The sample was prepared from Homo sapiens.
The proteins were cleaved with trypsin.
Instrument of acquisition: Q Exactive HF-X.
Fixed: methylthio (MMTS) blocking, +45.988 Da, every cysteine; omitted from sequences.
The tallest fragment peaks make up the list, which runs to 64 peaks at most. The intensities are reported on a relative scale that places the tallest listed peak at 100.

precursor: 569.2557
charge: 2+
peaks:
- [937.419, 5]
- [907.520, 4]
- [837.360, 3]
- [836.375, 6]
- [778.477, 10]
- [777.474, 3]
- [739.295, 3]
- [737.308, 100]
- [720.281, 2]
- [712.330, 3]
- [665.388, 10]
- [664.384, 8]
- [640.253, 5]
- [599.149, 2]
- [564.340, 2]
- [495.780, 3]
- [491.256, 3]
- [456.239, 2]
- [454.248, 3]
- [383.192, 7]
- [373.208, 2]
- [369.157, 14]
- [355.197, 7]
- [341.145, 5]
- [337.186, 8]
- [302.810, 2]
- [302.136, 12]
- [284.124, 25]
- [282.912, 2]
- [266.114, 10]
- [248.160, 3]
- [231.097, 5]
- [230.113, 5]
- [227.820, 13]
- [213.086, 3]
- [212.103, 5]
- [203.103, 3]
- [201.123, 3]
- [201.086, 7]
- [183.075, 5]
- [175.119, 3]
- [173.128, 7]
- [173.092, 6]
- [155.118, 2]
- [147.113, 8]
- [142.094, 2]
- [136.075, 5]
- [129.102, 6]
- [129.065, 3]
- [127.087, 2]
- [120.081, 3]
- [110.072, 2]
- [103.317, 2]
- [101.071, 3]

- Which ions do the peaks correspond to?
  - 175.119: y(1)
- 491.256: y(5)
- 640.253: y(6)
- 737.308: y(7)
- 369.157: y(7)(2+)
- 836.375: y(8)
- 937.419: y(9)
- 201.086: b(2)
- 302.136: b(3)
- 720.281: y(7)-NH3
- 183.075: b(2)-H2O
- 284.124: b(3)-H2O
- 383.192: b(4)-H2O
- 173.092: a(2)
- 173.128: TV-CO internal
- 201.123: TV internal
- 212.103: ATG-H2O internal
- 230.113: ATG internal

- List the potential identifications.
  EATVPCSATGR
Match probability: 99%
Competing matches: -

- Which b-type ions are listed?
  b2 and b3.

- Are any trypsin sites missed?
  None present.